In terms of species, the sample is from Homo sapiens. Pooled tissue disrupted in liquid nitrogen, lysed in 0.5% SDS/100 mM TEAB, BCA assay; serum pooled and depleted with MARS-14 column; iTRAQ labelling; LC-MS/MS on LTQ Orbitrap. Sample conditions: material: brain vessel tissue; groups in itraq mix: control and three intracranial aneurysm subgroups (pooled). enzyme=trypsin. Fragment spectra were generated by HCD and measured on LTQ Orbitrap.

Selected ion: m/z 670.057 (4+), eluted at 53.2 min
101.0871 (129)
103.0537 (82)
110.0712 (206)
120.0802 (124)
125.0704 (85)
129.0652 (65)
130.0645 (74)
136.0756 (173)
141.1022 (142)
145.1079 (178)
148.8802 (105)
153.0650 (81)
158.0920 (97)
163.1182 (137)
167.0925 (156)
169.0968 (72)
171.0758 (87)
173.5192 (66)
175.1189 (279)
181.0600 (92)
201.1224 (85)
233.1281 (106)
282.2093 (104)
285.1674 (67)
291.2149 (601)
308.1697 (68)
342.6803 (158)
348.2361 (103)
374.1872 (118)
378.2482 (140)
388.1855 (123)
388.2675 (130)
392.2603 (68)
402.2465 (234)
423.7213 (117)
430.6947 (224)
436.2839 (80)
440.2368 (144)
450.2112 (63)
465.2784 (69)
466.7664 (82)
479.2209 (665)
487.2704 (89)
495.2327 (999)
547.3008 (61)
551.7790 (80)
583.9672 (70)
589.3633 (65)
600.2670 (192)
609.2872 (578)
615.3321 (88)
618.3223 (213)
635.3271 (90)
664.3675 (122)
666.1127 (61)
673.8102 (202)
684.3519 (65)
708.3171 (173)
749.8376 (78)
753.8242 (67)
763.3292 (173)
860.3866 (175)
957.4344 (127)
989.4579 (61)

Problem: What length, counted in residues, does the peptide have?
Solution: Peptide length = 20 residues.

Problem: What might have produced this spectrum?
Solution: [+144.1021]-RGEQC[+57.0215]VDIDEC[+57.0215]TIPPYC[+57.0215]HQR, firm, 99%

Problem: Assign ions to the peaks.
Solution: b7(2+) = 495.2327, y7(2+) = 479.2209, b9(2+) = 609.2872, y1 = 175.1189, y6(2+) = 430.6947, imm H = 110.0712, b10(2+) = 673.8102, y4 = 600.2670, cleaved tag = 145.1079, y6 = 860.3866, imm Y = 136.0756, y5 = 763.3292, y3 = 440.2368, y7 = 957.4344, b5(2+) = 388.1855, y1-NH3 = 158.0920, b3 = 487.2704, b4 = 615.3321, b8(2+) = 551.7790, b4(2+) = 308.1697, y2-H2O = 285.1674, b11(2+) = 753.8242, b7 = 989.4579

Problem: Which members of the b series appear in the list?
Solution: b3, b4, b5, b7, b8, b9, b10 and b11.

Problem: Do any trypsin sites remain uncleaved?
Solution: Count: 1. Location: after R1.

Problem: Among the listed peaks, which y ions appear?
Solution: y1, y3, y4, y5, y6 and y7.

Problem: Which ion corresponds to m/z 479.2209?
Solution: It is y7(2+) at m/z 479.2209: the last 7 residues (PPYCHQR), charge 2+.